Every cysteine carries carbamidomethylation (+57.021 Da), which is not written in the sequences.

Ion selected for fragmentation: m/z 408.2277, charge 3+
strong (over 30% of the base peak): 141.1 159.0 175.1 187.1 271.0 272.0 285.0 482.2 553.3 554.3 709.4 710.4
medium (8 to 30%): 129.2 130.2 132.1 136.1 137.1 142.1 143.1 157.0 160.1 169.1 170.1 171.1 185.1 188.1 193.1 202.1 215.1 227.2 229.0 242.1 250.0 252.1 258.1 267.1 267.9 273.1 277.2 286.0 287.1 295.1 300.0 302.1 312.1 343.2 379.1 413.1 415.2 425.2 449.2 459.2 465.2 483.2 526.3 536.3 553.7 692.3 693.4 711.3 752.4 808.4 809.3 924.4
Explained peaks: imm W = 159.0; y1 = 175.1; a2 = 272.0; y5 2+ or b5-H2O 2+ = 277.2; y2-NH3 = 295.1; y2 = 312.1; b3 = 415.2; y3 = 425.2; y4-NH3 = 465.2; y4 = 482.2; y4 M+1 = 483.2; y5-NH3 = 536.3; y5 = 553.3; y7 = 709.4; y8 = 808.4
Plausible peptides:
#1 LWDVGVAGIHR	0.99
Chemical formula: C56H87N17O14 | Precursor mass error: -0.5 ppm | Cleavages seen: 7 of 10 | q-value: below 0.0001 | Protein match: Putative phosphoribosylaminoimidazole carboxylase catalytic subunit (Tery_4722, Q10VP0) | Location: 153-163 | Species: Trichodesmium erythraeum | Order not fixed by the main ion series: L1-D3, G5-V6

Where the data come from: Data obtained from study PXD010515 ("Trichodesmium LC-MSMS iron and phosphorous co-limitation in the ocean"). The biological material was derived from Trichodesmium erythraeum IMS101. Experimental condition: strain: IMS101. The enzyme used for digestion was trypsin. Instrument = Orbitrap Fusion. Expect fragment mass errors of up to 0.5 m/z.